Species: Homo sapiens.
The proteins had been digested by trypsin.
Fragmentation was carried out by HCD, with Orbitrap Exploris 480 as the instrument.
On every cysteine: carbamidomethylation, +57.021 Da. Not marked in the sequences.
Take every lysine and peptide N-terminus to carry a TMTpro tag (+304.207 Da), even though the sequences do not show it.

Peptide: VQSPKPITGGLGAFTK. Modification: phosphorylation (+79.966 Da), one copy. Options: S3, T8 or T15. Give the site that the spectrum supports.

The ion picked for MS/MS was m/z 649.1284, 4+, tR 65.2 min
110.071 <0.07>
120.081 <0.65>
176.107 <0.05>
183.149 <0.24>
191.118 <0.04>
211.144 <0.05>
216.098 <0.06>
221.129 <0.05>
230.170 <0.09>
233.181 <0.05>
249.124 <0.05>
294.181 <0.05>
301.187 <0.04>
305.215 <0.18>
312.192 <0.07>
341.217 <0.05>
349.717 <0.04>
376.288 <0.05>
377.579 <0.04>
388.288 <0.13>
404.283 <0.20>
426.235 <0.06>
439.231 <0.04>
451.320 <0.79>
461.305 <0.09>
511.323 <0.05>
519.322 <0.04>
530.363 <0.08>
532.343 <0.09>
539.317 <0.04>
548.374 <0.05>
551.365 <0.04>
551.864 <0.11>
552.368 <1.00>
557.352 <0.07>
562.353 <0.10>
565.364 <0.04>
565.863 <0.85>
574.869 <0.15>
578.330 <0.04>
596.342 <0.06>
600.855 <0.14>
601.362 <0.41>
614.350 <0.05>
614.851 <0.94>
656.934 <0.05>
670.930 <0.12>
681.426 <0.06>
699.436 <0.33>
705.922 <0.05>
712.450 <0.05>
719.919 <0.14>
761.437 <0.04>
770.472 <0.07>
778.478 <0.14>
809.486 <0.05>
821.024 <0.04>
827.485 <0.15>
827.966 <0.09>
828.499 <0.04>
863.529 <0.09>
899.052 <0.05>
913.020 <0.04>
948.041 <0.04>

The modification resides on S3; written in full, VQS(ph)PKPITGGLGAFTK. Localization to S3 is in line with b5++ at 614.851 and b7++ at 719.919; localization to T8 is not. Supporting ion data: y2 at 552.368, b5++ at 614.851 and y3 at 699.436. Fit: S3, not T15.

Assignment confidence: confident
Peak identities: 120.08 = imm(F), 183.15 = internal-PI-CO, 211.14 = internal-PI, 216.10 = internal-TGG, 221.13 = internal-FT-CO, 249.12 = internal-FT, 294.18 = internal-PIT-H2O, 305.22 = cleaved tag, 312.19 = internal-PIT, 341.22 = y3-H2O++, 376.29 = a1, 404.28 = b1, 426.24 = internal-PITGG, 451.32 = y1, 530.36 = internal-PK, 532.34 = b2, 539.32 = internal-PITGGL, 552.37 = y2, 565.86 = b5-H3PO4++, 601.36 = b3-H3PO4, 614.85 = b5++, 670.93 = b7-H3PO4++, 681.43 = y3-H2O, 699.44 = y3, 719.92 = b7++, 761.44 = b8-H2O++, 770.47 = y4, 778.48 = b10-H3PO4++, 809.49 = y5-H2O, 863.53 = b12-H3PO4++, 899.05 = b13-H3PO4++, 948.04 = b13++